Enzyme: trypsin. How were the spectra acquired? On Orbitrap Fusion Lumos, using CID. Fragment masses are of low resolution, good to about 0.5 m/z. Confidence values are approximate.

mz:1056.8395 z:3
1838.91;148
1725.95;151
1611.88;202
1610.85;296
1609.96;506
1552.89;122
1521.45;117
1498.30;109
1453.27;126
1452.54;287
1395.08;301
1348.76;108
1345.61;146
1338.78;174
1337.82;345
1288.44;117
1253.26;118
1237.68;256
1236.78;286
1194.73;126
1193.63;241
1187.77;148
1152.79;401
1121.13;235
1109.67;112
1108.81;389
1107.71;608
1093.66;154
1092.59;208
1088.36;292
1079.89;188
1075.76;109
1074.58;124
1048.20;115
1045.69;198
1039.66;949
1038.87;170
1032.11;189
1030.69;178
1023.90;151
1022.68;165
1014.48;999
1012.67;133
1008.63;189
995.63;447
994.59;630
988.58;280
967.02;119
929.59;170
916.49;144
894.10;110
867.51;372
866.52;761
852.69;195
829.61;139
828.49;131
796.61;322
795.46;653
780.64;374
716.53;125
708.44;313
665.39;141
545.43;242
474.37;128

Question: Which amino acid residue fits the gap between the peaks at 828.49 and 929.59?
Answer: Measured gap 101.10 versus residue mass 101.05: a match to threonine (T).

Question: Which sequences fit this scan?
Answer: KHDVNAYTYTHNDGSQTELQASYASVLR (confidence 0.99)

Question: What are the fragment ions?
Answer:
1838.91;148 [y17]
1725.95;151 [?]
1611.88;202 [?]
1610.85;296 [y15+i]
1609.96;506 [y15]
1552.89;122 [y14]
1521.45;117 [?]
1498.30;109 [?]
1453.27;126 [?]
1452.54;287 [y26²⁺]
1395.08;301 [y25²⁺]
1348.76;108 [?]
1345.61;146 [y24²⁺]
1338.78;174 [y12+i]
1337.82;345 [y12]
1288.44;117 [y23²⁺]
1253.26;118 [?]
1237.68;256 [y11+i]
1236.78;286 [y11]
1194.73;126 [b10+i]
1193.63;241 [b10]
1187.77;148 [b21²⁺]
1152.79;401 [?]
1121.13;235 [?]
1109.67;112 [?]
1108.81;389 [y10+i]
1107.71;608 [y10]
1093.66;154 [b9+i]
1092.59;208 [b9]
1088.36;292 [b19²⁺]
1079.89;188 [?]
1075.76;109 [?]
1074.58;124 [b9-H2O]
1048.20;115 [?]
1045.69;198 [?]
1039.66;949 [?]
1038.87;170 [?]
1032.11;189 [?]
1030.69;178 [?]
1023.90;151 [?]
1022.68;165 [b18-H2O²⁺]
1014.48;999 [y27³⁺]
1012.67;133 [?]
1008.63;189 [?]
995.63;447 [y9+i]
994.59;630 [y9]
988.58;280 [y18²⁺]
967.02;119 [b17²⁺]
929.59;170 [b8]
916.49;144 [b16²⁺]
894.10;110 [?]
867.51;372 [y8+i]
866.52;761 [y8]
852.69;195 [b15²⁺]
829.61;139 [?]
828.49;131 [b7]
796.61;322 [y7+i]
795.46;653 [y7]
780.64;374 [b13²⁺]
716.53;125 [?]
708.44;313 [y6]
665.39;141 [b6]
545.43;242 [y5]
474.37;128 [y4]

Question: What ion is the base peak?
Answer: The m/z 1014.48 peak is y27³⁺, meaning the last 27 residues (HDVNAYTYTHNDGSQTELQASYASVLR), charge 3+.

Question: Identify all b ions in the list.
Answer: b6, b7, b8, b9, b10, b13, b15, b16, b17, b19 and b21.